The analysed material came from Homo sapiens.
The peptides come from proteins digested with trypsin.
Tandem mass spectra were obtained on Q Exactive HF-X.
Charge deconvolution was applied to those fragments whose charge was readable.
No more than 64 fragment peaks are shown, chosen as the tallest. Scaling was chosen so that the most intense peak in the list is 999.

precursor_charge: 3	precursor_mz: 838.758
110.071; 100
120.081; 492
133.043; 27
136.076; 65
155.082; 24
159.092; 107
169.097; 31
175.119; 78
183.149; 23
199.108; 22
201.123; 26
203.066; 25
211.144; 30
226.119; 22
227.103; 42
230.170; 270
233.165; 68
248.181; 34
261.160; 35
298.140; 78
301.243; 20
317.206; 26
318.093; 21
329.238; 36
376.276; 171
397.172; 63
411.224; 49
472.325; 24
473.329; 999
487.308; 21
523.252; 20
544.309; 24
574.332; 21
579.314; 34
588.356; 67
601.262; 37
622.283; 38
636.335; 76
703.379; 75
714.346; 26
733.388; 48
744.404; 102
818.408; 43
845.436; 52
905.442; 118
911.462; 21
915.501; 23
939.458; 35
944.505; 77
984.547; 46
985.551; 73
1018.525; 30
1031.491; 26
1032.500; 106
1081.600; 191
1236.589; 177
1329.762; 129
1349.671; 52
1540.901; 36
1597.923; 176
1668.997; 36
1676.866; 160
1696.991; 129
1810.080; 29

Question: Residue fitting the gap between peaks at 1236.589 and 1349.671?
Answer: Difference 113.082, in line with leucine or isoleucine (L/I) (residue mass 113.084).

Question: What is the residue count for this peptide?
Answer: It has 22 residues.

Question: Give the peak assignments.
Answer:
120.081  imm. F
155.082  internal GP
169.097  internal AP
183.149  a2
199.108  internal PE-28
201.123  internal LS
203.066  internal SD
211.144  b2
226.119  internal PAG
227.103  internal PE
230.170  intact tag
233.165  internal LF-28
261.160  internal LF
298.140  internal PEA
318.093  internal SDD
376.276  y1
397.172  internal PPSD
411.224  b4
473.329  y2
523.252  internal PEAPAG
579.314  b6
588.356  y3
601.262  internal PPSDFG
636.335  b7
703.379  y4
733.388  b8
818.408  y5
905.442  y6
1018.525  y7
1032.500  b11
1236.589  b13
1349.671  b14

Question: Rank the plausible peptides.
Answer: IPEAPAGPPSDFGLFLSDDDPK(+229.16), near certain, 99%

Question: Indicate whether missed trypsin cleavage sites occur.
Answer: No site was missed.

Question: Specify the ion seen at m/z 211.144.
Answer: m/z 211.144, ion b2, the first 2 residues (IP), charge 1+.

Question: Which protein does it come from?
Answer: Talin-1 (TLN1, Q9Y490), residues 36 to 57.

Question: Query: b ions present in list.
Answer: b2, b4, b6, b7, b8, b11, b13 and b14.